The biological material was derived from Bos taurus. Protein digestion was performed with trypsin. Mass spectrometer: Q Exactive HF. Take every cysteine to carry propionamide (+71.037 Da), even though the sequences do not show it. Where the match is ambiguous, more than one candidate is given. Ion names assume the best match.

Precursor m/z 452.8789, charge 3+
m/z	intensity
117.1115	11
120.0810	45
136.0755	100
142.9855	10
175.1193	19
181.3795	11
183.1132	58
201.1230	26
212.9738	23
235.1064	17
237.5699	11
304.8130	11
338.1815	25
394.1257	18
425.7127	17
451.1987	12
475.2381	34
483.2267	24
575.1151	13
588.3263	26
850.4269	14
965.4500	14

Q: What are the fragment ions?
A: y1 +R (175.1193), y2 +Y (338.1815), y3 +H (475.2381), y4 +L (588.3263), y6 +DF (850.4269), y6++ (425.7127), y7 +D (965.4500), y7++ (483.2267), a2 (201.1230), YDD internal (394.1257), Imm-F (120.0810), Imm-Y (136.0755)

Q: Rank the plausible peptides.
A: EVYDDFLHYR
Probability correct: 99%

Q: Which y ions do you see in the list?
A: y1, y2, y3, y4, y6 and y7.

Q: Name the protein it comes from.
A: Dipeptidyl peptidase 1 (CTSC, Q3ZCJ8), residues 375 to 384; the same sequence is also encoded elsewhere (other genes: 1).

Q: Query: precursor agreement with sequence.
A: Since the calculated m/z is 452.8788, the error works out to +0.2 ppm.

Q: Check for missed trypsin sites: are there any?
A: The peptide contains none.